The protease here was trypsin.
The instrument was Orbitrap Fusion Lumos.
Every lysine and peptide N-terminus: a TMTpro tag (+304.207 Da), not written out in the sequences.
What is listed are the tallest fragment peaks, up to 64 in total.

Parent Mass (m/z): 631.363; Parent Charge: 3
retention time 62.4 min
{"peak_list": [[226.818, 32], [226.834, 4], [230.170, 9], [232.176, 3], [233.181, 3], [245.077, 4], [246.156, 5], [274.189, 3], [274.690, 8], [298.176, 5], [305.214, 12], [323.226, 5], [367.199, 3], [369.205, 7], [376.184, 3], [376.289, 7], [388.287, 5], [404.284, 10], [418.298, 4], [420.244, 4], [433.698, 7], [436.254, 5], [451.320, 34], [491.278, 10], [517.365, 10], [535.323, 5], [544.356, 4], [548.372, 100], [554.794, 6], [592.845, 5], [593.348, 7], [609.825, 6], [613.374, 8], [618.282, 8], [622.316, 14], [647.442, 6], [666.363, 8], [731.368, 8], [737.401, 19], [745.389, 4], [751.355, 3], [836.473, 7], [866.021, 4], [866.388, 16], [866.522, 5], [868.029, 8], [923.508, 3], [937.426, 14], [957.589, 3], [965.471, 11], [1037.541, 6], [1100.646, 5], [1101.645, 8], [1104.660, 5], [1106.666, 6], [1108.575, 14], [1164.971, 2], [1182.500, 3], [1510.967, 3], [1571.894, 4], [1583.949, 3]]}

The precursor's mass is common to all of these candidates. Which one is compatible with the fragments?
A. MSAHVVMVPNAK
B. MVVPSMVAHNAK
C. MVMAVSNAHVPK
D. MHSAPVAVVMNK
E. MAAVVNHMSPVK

Option C.

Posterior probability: 99%
Fragment assignments: y2 2+ = 274.690, intact tag = 305.214, b1 = 436.254, y1 = 451.320, b2 = 535.323, y2 = 548.372, y3 = 647.442, b3 = 666.363, b4 = 737.401, b5 = 836.473, b6 = 923.508, b7 = 1037.541, b8 = 1108.575